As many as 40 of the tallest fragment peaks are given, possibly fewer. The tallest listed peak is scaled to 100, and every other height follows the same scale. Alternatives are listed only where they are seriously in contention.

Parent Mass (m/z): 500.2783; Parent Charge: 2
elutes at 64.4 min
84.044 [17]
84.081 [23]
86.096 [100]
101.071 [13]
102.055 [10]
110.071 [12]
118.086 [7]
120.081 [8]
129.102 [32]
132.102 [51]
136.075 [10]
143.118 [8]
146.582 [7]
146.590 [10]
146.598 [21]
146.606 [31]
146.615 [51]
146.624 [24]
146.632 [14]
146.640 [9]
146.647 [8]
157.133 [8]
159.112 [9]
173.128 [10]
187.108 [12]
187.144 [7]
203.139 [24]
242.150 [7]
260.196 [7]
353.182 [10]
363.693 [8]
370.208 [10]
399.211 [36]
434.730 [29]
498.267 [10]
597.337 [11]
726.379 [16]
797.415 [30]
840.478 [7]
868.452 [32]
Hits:
- QLQQVEAAL (0.99)
PTMs: none | Share of listed intensity explained: 45% | Bonds covered: 7 of 8 | Protein: Survival of motor neuron-related-splicing factor 30 (SMNDC1, O75940) | Residues: 15-23 | Taxon: Homo sapiens | Measured neutral mass: 998.542 Da | Residues the ladder does not order: Q1-L2
Fragment assignments: 84.044 -> imm(E-H2O), 86.096 -> imm(L/I), 101.071 -> a1, 102.055 -> imm(E), 132.102 -> y1, 203.139 -> y2, 242.150 -> b2, 353.182 -> b3-NH3, 370.208 -> b3, 498.267 -> b4, 597.337 -> b5, 726.379 -> b6, 797.415 -> b7, 868.452 -> b8

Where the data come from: The sample was sourced from Homo sapiens. Sample conditions: run type: fraction series; strain: SK-N-MC expressing HLA-A*02:01; material: cells; health: Ewing sarcoma; treatment: interferon gamma; dose: 100 IU/mL; time: 24 h; extract: HLA class I peptides (bb7.2 immunoprecipitation); fraction: 8. Measurement was carried out with no protease digestion. Which instrument and fragmentation? Orbitrap Fusion and HCD.